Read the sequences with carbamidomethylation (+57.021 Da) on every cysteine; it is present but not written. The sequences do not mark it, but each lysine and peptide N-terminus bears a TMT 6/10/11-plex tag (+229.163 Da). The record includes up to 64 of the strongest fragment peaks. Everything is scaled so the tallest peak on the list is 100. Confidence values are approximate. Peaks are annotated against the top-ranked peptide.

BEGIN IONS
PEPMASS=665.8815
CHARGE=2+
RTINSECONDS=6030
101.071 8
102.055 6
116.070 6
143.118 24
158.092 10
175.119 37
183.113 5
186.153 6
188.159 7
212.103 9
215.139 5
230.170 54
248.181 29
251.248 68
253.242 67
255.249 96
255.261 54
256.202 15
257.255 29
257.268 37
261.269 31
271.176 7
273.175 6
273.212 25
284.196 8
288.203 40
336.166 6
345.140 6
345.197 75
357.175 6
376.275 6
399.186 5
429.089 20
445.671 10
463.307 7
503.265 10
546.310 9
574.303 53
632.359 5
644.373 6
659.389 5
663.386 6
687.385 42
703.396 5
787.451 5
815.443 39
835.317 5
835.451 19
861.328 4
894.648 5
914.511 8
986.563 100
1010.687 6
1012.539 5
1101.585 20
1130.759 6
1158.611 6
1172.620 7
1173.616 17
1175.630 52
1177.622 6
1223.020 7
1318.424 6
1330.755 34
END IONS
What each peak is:
| m/z | ion |
|---|---|
| 175.119 | y1 |
| 288.203 | y2 |
| 644.373 | y5 |
| 986.563 | y9 |
| 345.197 | b1 |
| 503.265 | b3 |
| 574.303 | b4 |
| 687.385 | b5 |
| 815.443 | b6 |
| 914.511 | b7 |
| 158.092 | y1-17 |
| 271.176 | y2-17 |
| 546.310 | a4 |
| 659.389 | a5 |
| 787.451 | a6 |
| 1330.755 | prec |
| 357.175 | int QVE |
| 101.071 | Q immonium |
| 102.055 | E immonium |
| 230.170 | cleaved tag |
Shortlist: {"N(deam)GTAIQVEIR": "99%"}
Modified residues: deamidation on N1 | Precursor error: +2.2 ppm | Bonds covered: 8 of 9 | Observed mass: 1329.748 Da | Order not fixed by the main ion series: G2-T3

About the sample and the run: The sample analysed here came from Cyprinodon variegatus. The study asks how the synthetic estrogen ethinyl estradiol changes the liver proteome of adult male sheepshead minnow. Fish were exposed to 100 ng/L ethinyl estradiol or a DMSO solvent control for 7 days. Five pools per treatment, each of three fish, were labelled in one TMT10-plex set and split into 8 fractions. Conditions of this sample: run type: fraction series; material: liver; sex: male; TMT mix: 5 ethinyl estradiol 100 ng/L pools and 5 solvent control (DMSO) pools; time: 7 days exposure. Cleavage enzyme: trypsin. Instrument used: LTQ Orbitrap Elite.